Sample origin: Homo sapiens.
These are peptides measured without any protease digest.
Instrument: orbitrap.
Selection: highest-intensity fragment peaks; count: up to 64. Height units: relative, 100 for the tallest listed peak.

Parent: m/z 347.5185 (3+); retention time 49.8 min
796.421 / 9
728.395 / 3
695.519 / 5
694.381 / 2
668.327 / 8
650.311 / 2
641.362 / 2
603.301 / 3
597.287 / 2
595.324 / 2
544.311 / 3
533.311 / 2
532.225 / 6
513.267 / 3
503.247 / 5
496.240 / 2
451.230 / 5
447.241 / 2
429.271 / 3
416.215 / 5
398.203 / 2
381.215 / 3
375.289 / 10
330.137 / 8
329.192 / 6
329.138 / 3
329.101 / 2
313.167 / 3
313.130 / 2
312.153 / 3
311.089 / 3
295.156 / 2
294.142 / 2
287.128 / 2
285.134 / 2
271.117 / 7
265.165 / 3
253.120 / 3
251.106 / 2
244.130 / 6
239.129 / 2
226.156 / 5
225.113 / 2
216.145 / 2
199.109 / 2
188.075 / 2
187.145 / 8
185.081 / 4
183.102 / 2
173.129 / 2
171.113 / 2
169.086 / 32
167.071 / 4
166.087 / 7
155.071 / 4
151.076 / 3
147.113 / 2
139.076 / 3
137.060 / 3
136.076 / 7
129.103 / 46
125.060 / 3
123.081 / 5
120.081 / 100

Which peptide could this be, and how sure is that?
FPKATDKSF
Confidence: 0.99

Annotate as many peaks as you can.
120.081 -> imm(F) | 166.087 -> y1 | 253.120 -> y2 | 381.215 -> y3 | 416.215 -> internal KATD | 447.241 -> y8^2 | 496.240 -> y4 | 513.267 -> internal PKATD | 597.287 -> y5 | 641.362 -> internal PKATDK | 650.311 -> y6-H2O | 668.327 -> y6 | 796.421 -> y7

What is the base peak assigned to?
m/z 120.081 is identified as imm(F), representing the immonium ion of phenylalanine.